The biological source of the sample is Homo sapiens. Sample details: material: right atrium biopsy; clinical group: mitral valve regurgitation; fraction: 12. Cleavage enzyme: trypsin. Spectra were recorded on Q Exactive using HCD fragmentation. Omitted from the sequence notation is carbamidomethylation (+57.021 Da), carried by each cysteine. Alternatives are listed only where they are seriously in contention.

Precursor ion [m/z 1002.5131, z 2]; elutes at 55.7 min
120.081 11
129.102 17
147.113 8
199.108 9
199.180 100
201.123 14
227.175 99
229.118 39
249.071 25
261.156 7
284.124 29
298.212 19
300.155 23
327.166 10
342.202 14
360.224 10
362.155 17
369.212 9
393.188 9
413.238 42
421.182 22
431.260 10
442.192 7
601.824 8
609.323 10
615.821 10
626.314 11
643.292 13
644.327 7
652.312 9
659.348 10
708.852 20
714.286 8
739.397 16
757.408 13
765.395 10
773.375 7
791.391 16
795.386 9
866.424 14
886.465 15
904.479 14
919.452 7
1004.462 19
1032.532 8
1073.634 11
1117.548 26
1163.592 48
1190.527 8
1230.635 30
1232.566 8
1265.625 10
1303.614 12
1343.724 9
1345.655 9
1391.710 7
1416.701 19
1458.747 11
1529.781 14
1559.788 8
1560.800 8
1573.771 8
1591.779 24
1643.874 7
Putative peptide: LLADPTGAFGKETDLLLDD
How sure: 0.99
Mods: none | Calculated monoisotopic mass: 2003.0099 Da | Intensity explained: 54% | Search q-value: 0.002 | From protein: Peroxiredoxin-5, mitochondrial (PRDX5, P30044) | Location: 149-167
Marked peaks: a2 199.180, b2 227.175, b4 413.238, int. DL 229.118, int. ADP 284.124, y2 249.071, y15 1591.779, int. LAD 300.155, b14++ 708.852, b14 1416.701, b3 298.212, y3 362.155, b8 739.397, b9 886.465, int. DL-CO 201.123, int. DLL 342.202, b15 1529.781, Imm-F 120.081, b15++ 765.395, y11 1265.625, int. PTGA 327.166, int. PT 199.108, y15-H2O 1573.771